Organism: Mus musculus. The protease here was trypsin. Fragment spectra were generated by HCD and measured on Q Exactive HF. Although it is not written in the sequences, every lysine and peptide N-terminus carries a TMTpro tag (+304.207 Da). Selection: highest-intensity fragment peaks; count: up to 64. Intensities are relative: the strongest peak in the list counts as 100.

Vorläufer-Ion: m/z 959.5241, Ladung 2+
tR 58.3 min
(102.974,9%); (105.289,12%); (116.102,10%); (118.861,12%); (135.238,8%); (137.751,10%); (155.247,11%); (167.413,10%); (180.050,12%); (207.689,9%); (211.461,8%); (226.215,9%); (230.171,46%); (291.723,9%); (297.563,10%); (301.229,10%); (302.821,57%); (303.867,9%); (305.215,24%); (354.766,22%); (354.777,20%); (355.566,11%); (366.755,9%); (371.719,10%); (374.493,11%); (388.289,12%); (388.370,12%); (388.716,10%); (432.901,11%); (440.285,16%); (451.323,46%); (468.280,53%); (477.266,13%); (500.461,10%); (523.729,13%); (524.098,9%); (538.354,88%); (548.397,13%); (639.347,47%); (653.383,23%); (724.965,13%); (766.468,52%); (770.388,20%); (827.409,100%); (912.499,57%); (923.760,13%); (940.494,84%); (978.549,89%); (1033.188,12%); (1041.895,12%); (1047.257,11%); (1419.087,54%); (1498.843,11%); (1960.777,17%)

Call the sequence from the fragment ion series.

Precursor m/z 959.5241, charge 2+, neutral mass 1917.034 Da.

In the y series, reading runs from the C-terminus and begins at water plus a proton (19.018):
y1 451.323: +432.305 = K(+304.21)
y2 538.354: +87.031 = S
y3 653.383: +115.029 = D
y4 766.468: +113.085 = L/I
y6 978.549: +212.081 = a gap that fits D + P (order open)
From the final y ion to the full peptide (MH+): 939.49 = a stretch that the mass alone does not identify

Start at 1.007 (a proton) and follow the b series from the N-terminus:
b1 468.280: +467.273 = Y with the terminal +304.21
b3 639.347: +171.067 = a gap that fits G + N (order open)
b4 770.388: +131.041 = M
b5 827.409: +57.021 = G
b6 940.494: +113.085 = L/I

Combined: Y<gap 171.067>MGL<gap 212.081>LDSK. These steps give only the mass of each gap. Any L could be I.

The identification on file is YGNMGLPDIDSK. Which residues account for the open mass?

171.067: GN, 171.064 by calculation
212.081: PD, 212.080 by calculation
Total: 1917.016 Da calculated, 1917.034 Da from the precursor.

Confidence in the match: confident
Peak labels:
* 827.41 = b5
* 978.55 = y6
* 538.35 = y2
* 940.49 = b6
* 912.50 = a6
* 468.28 = b1
* 766.47 = y4
* 639.35 = b3
* 451.32 = y1
* 305.22 = cleaved tag
* 653.38 = y3
* 770.39 = b4
* 440.29 = a1